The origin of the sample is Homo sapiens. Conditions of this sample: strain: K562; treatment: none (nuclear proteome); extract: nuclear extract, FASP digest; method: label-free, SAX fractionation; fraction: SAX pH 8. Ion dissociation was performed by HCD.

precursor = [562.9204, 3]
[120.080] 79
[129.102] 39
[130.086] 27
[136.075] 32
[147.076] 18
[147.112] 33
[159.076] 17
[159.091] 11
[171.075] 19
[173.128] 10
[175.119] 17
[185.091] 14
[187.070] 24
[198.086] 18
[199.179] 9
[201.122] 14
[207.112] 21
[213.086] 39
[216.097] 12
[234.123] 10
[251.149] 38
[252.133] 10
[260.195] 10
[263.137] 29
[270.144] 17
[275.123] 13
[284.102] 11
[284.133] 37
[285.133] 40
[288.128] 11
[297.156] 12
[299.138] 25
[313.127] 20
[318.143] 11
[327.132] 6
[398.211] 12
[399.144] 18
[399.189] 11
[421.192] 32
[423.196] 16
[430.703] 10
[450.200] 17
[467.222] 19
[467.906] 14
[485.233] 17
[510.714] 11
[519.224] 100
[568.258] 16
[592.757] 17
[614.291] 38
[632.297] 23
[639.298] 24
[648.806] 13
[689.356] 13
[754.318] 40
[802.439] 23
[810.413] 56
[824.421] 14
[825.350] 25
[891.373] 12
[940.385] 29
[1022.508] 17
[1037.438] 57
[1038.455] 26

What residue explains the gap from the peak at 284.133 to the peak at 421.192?
The gap amounts to 137.059; the matching residue is histidine (H) at residue mass 137.059.

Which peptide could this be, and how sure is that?
- QSVTSFPDADAFHHQ (confidence 99%)

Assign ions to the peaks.
F immonium = 120.080, y1 = 147.076, int DA-CO = 159.076, int VT-CO = 173.128, int PD-CO = 185.091, int DA = 187.070, b2-H2O = 198.086, int VT = 201.122, int PD = 213.086, b2 = 216.097, int HH = 275.123, y2 = 284.133, int FH = 285.133, b3-H2O = 297.156, b4-NH3 = 399.189, y3 = 421.192, b5-H2O = 485.233, y9-NH3++ = 510.714, y9++ = 519.224, y4 = 568.258, y10++ = 592.757, b6-H2O = 632.297, y5 = 639.298, y6 = 754.318, y8 = 940.385, y9 = 1037.438

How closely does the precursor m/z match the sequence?
Since the calculated m/z is 562.9217, the error works out to -2.4 ppm.

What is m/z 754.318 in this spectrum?
m/z 754.318 is due to y6, that is, the last 6 residues (DAFHHQ), charge 1+.

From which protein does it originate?
Emerin (EMD, P50402), residues 119 to 133.